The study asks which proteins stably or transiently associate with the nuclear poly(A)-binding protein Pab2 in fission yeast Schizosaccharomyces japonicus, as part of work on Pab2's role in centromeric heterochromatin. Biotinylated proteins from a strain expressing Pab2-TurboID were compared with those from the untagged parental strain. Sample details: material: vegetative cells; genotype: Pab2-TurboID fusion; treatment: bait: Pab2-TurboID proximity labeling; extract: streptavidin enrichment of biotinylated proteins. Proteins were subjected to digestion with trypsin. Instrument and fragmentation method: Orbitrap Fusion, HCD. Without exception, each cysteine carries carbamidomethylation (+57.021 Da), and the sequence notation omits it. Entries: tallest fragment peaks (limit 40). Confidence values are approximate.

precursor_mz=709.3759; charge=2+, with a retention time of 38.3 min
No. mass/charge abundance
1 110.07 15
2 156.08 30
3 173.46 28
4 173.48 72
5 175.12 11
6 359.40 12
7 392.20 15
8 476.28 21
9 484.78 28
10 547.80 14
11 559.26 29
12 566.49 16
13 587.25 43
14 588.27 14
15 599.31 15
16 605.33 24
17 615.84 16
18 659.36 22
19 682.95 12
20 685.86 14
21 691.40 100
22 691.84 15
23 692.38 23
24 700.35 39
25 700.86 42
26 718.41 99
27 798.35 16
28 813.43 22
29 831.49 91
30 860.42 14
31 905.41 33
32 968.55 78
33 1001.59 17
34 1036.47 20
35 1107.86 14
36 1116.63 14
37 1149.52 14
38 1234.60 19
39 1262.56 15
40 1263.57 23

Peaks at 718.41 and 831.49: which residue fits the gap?
Observed difference: 113.08. Matching residue: leucine or isoleucine (L/I). Residue mass: 113.08.

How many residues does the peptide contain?
A total of 12 residues.

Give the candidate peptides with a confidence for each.
TSNFHIIESTLR (0.99)

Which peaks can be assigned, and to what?
718.41 is y6 | 831.49 is y7 | 968.55 is y8 | 587.25 is b5 | 700.86 is p-NH3^2+ | 700.35 is b6 | 559.26 is a5 | 484.78 is y8^2+ | 605.33 is y5 | 813.43 is b7 | 476.28 is y4 | 110.07 is imm H | 175.12 is y1

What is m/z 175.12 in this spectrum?
m/z 175.12 is due to y1, that is, the last residue (R), charge 1+.

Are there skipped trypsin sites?
Count: 0.

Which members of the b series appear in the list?
b5, b6 and b7.